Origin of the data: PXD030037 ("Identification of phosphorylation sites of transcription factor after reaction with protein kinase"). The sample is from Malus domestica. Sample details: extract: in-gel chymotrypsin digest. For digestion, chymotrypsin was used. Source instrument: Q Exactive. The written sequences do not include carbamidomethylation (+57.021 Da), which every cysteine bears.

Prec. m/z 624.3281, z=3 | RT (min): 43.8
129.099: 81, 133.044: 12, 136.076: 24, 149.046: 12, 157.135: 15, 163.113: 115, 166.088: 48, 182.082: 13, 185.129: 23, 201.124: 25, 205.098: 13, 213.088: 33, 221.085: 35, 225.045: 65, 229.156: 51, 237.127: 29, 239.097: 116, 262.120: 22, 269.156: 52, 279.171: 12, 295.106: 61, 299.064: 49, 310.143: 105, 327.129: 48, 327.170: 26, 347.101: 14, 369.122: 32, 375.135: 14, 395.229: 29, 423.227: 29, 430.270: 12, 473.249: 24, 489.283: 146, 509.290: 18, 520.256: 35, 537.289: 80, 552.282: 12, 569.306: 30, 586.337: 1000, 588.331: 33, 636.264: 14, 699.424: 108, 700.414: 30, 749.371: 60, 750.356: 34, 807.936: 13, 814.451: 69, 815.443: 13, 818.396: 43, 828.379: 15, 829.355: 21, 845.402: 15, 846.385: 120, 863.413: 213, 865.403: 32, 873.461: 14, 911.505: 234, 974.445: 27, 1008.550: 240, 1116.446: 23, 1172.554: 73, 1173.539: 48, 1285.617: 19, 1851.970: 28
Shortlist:
#1 KFNFPDNPPDIPGGRSL: 99%
Modified residues: none
Elemental formula: C85H127N23O25
Monoisotopic mass: 1869.9373 Da
Error: +13.4 ppm
Explained intensity: 65%
Bonds covered: 8 of 16
Observed mass: 1869.962 Da
Order not shown by the fragments: K1-F4, P5-D6, G13-L17
Fragment ions:
* 201.124 = y2-H2O+
* 213.088 = internal PD
* 262.120 = internal FN
* 310.143 = internal PPD
* 423.227 = internal PPDI
* 489.283 = y5+
* 509.290 = a4+
* 520.256 = b4-NH3+
* 537.289 = b4+
* 569.306 = y6-NH3+
* 586.337 = y6+
* 699.424 = y7+
* 749.371 = b6+
* 814.451 = y8+
* 845.402 = b7-H2O+
* 846.385 = b7-NH3+
* 863.413 = b7+
* 911.505 = y9+
* 1008.550 = y10+
* 1172.554 = b10+